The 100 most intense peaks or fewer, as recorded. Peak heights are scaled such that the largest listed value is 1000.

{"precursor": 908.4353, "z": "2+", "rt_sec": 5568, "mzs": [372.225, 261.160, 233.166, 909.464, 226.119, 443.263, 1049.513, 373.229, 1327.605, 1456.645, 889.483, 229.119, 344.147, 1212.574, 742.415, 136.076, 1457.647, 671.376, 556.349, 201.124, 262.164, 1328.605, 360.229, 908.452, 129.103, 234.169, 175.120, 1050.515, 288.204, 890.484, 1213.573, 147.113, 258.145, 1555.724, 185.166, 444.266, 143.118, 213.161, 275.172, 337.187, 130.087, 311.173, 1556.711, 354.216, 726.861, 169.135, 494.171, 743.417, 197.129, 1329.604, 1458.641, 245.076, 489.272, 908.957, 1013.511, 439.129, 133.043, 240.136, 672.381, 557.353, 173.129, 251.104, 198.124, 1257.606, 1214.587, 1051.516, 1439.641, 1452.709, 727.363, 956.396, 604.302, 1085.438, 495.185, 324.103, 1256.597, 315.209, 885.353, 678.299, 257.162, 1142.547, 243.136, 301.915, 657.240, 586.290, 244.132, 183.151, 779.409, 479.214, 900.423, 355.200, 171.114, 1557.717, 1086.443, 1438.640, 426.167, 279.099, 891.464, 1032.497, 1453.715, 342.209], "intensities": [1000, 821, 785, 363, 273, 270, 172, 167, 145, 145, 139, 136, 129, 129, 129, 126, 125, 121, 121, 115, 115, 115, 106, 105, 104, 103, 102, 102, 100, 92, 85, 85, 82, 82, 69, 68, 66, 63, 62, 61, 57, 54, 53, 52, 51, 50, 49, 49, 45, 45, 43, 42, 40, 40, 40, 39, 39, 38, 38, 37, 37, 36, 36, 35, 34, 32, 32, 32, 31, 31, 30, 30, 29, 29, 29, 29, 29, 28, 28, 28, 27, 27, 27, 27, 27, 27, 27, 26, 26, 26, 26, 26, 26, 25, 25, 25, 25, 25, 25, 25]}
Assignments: y1 +K (147.113); y2 +Q (275.172); y3 +P (372.225); y4 +A (443.263); y5 +L (556.349); y6 +D (671.376); y7 +A (742.415); y8 +F (889.483); y9 +C(+57.02) (1049.513); y10 +Y (1212.574); y11 +D (1327.605); y12 +E (1456.645); y13 +V (1555.724); b2 +FL (261.160); b3 +V (360.229); b4 +E (489.272); b5 +D (604.302); y1-H2O (129.103); y1-NH3 (130.087); y2-H2O (257.162); y2-NH3 (258.145); y3-H2O (354.216); y3-NH3 (355.200); y12-H2O (1438.640); b5-H2O (586.290); a2 (233.166); LV-CO internal (185.166); PQ-CO internal (198.124); VE-CO internal (201.124); LV internal (213.161); PQ internal (226.119); VE internal (229.119); ED internal (245.076); DY-CO internal (251.104); DY internal (279.099); YC(+57.02) internal (324.103); VED internal (344.147); DYC(+57.02) internal (439.129); C(+57.02)FAD internal (494.171); immonium C(cam) (133.043); immonium Y (136.076); a2 13C (234.169); b2 13C (262.164); y3 13C (373.229); y4 13C (444.266); y5 13C (557.353); y6 13C (672.381); y7 13C (743.417); y8 13C (890.484); y9 13C (1050.515); y9 13C2 (1051.516); y10 13C (1213.573); y11 13C (1328.605); y11 13C2 (1329.604); y12-H2O 13C (1439.641); y12 13C (1457.647); y12 13C2 (1458.641)
Peptide: FLVEDYC(+57.02)FADLAPQK
P(correct): 0.99
Chemical formula: C84H122N18O25S
Calculated mass: 1814.8549 Da
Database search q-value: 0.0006
Protein: DNA polymerase delta subunit 2 (POLD2, P49005)
Protein positions: 171-185
Protein's organism: Homo sapiens

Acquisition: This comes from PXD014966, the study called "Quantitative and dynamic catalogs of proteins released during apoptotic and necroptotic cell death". The sample is from Homo sapiens. Sample conditions: time: 7 h; method: label-free. The protease used was trypsin. The method of fragmentation was HCD.